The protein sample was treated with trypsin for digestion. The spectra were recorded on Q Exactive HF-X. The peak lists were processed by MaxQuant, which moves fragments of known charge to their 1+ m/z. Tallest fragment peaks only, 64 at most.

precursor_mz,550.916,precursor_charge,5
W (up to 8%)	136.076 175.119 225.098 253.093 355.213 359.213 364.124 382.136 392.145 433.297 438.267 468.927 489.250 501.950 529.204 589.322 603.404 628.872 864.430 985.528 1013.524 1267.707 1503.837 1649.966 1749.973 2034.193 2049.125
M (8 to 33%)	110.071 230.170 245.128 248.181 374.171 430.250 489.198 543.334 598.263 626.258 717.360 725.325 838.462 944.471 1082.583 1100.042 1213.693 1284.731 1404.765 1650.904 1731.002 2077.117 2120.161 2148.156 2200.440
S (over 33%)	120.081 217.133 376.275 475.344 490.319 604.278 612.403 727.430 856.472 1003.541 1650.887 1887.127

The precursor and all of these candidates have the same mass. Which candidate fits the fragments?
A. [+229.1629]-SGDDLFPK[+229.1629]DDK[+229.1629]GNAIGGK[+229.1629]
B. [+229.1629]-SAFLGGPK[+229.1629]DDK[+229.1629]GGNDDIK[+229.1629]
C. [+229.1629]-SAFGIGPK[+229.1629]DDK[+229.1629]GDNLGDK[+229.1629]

Answer: A
Number of matched b and y ions: 12 for A, 1 for B and 1 for C.

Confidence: secure
Interpreted peaks:
| m/z | ion |
|---|---|
| 376.275 | y1+ |
| 490.319 | y3+ |
| 120.081 | imm(F) |
| 604.278 | b4+ |
| 1887.127 | y12+ |
| 230.170 | cleaved tag |
| 2077.117 | b13+ |
| 717.360 | b5+ |
| 2120.161 | a14+ |
| 2148.156 | b14+ |
| 433.297 | y2+ |
| 2049.125 | a13+ |
| 489.250 | b3+ |
| 603.404 | y4+ |
| 864.430 | b6+ |
| 2034.193 | y13+ |